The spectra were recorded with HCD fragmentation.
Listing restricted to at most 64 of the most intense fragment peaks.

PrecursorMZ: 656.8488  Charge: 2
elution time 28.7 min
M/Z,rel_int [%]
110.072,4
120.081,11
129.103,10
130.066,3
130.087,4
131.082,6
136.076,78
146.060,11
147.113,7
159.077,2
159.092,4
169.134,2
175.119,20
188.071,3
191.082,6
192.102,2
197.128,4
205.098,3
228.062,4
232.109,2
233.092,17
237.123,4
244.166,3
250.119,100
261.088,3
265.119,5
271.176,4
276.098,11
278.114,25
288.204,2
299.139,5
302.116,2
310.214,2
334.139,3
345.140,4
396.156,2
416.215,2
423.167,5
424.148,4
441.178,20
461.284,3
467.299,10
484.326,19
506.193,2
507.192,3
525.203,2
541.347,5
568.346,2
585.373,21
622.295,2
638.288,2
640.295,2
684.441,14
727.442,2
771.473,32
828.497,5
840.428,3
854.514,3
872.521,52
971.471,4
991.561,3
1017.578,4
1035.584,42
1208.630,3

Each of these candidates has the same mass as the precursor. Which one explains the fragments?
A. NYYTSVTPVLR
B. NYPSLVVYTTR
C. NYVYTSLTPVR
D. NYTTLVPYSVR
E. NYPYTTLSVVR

Answer: A
b and y ions matched to peaks: 10 for A, 3 for B, 4 for C, 3 for D and 3 for E.

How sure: 0.99
Peak annotations: 136.076 is imm(Y), 169.134 is int PV-CO, 175.119 is y1, 197.128 is int PV, 237.123 is int YT-CO, 250.119 is a2, 261.088 is b2-NH3, 265.119 is int YT, 271.176 is y2-NH3, 278.114 is b2, 288.204 is y2, 310.214 is int PVL, 423.167 is b3-H2O, 424.148 is b3-NH3, 441.178 is b3, 467.299 is y4-NH3, 484.326 is y4, 525.203 is b4-NH3, 568.346 is y5-NH3, 585.373 is y5, 684.441 is y6, 771.473 is y7, 854.514 is y8-H2O, 872.521 is y8, 1017.578 is y9-H2O, 1035.584 is y9